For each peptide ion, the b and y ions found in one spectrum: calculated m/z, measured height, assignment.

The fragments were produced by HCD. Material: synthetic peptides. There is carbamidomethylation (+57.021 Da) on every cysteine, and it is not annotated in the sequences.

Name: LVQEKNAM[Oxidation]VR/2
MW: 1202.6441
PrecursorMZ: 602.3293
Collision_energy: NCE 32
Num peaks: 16
175.119 200 y1
213.160 519 b2
274.187 80 y2
341.218 400 b3
367.703 120 y6++
421.223 80 y3
432.224 80 y7++
470.261 160 b4
492.260 320 y4
496.253 879 y8++
545.787 879 y9++
606.303 799 y5
712.399 80 b6
734.398 799 y6
863.440 879 y7
991.499 999 y8

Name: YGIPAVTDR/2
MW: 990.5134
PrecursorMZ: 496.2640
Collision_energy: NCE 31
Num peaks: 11
175.119 90 y1
221.092 180 b2
329.680 699 y6++
334.176 30 b3
386.222 20 y7++
391.194 50 y3
490.262 120 y4
561.299 130 y5
658.352 999 y6
771.436 20 y7
828.457 40 y8

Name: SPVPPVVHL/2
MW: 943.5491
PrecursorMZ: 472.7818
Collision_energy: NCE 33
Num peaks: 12
132.102 30 y1
185.092 470 b2
269.161 250 y2
282.679 30 y5++
284.160 120 b3
331.205 320 y6++
368.229 110 y3
381.213 10 b4
467.298 20 y4
564.350 240 y5
661.403 999 y6
760.472 50 y7

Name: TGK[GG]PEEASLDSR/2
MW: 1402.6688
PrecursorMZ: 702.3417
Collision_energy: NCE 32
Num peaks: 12
175.119 10 y1
262.151 170 y2
377.178 20 y3
401.214 480 b3
490.262 10 y4
502.238 40 y9++
577.294 30 y5
623.307 50 y10++
648.331 60 y6
777.374 60 y7
906.416 40 y8
1003.469 999 y9

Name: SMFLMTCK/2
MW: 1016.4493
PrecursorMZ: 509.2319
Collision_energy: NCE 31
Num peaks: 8
147.113 70 y1
219.080 390 b2
307.143 300 y2
366.148 180 b3
408.191 410 y3
539.232 639 y4
652.316 539 y5
799.384 999 y6

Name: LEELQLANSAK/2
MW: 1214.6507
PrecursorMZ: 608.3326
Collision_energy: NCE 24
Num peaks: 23
147.113 50 y1
218.150 30 y2
243.134 959 b2
305.182 100 y3
366.206 30 y7++
372.177 539 b3
419.225 220 y4
422.748 20 y8++
485.261 190 b4
487.269 80 y9++
490.262 440 y5
551.791 70 y10++
603.346 539 y6
613.319 140 b5
726.403 90 b6
731.405 639 y7
797.440 50 b7
844.489 440 y8
911.483 20 b8
973.531 999 y9
998.515 10 b9
1069.552 10 b10
1102.574 140 y10

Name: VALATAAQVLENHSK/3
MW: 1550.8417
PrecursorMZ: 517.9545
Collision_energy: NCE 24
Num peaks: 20
171.113 350 b2
234.145 30 y2
284.197 80 b3
355.234 30 b4
477.754 20 y8++
485.247 30 y4
513.272 60 y9++
527.319 10 b6
548.791 80 y10++
599.315 320 y11++
614.289 70 y5
634.833 519 y12++
691.375 999 y13++
726.414 30 b8
726.894 420 y14++
826.442 70 y7
954.500 50 y8
1025.537 50 y9
1096.575 20 y10
1197.622 10 y11

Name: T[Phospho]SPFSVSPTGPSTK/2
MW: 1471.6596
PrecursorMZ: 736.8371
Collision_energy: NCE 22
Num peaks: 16
147.113 20 y1
248.160 20 y2
432.245 30 y4
489.267 40 y5
513.174 20 b4
590.314 10 y6
602.814 999 y12++
646.330 150 y13++
687.367 260 y7
699.275 30 b6
774.399 599 y8
873.468 130 y9
960.500 160 y10
1107.568 150 y11
1204.621 130 y12
1291.653 40 y13

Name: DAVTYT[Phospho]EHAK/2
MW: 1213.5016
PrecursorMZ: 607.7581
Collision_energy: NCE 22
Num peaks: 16
147.113 40 y1
187.071 340 b2
218.150 50 y2
286.140 350 b3
355.209 40 y3
387.187 180 b4
465.192 180 y7++
484.251 50 y4
514.726 549 y8++
550.251 150 b5
665.265 120 y5
828.329 270 y6
929.376 999 y7
997.366 40 b8
1028.445 120 y8
1068.403 60 b9

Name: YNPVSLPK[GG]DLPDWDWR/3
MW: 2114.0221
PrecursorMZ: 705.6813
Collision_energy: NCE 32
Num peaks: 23
175.119 50 y1
278.114 360 b2
361.198 539 y2
375.166 40 b3
437.696 230 y6++
474.235 20 b4
476.225 50 y3
494.238 10 y7++
561.267 10 b5
662.305 230 y4
721.347 999 y10++
777.331 120 y5
777.889 90 y11++
821.405 30 y12++
870.939 20 y13++
874.384 809 y6
919.465 130 y14++
987.468 160 y7
1102.495 160 y8
1344.633 40 y9
1441.686 300 y10
1554.770 30 y11
1641.802 30 y12

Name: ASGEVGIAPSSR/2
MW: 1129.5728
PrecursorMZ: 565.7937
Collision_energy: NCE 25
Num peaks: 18
159.076 50 b2
216.098 10 b3
345.140 270 b4
349.183 10 y3
393.727 30 y8++
444.209 240 b5
446.236 370 y4
486.759 30 y10++
501.230 80 b6
517.273 569 y5
530.275 20 y11++
614.314 160 b7
630.357 170 y6
685.352 100 b8
687.378 999 y7
786.447 360 y8
915.489 20 y9
972.511 60 y10

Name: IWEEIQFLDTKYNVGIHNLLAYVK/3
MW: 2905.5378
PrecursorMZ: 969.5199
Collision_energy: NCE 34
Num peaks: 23
147.113 350 y1
246.181 206 y2
300.171 999 b2
409.245 319 y3
429.213 577 b3
480.282 278 y4
558.256 669 b4
593.366 113 y5
671.340 144 b5
706.450 124 y6
799.398 216 b6
820.493 196 y7
866.991 175 y15++
924.504 175 y16++
957.552 391 y8
1054.581 237 y18++
1118.610 134 y19++
1127.657 391 y10
1157.597 134 b19++
1304.194 155 y22++
1340.769 227 y12
1503.832 258 y13
1631.927 155 y14

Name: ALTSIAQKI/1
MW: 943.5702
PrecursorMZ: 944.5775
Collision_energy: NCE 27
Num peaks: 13
185.128 80 b2
260.197 380 y2
286.176 130 b3
373.208 500 b4
388.255 500 y3
459.293 999 y4
486.292 509 b5
557.329 500 b6
572.377 190 y5
659.409 320 y6
685.388 470 b7
760.456 320 y7
813.483 350 b8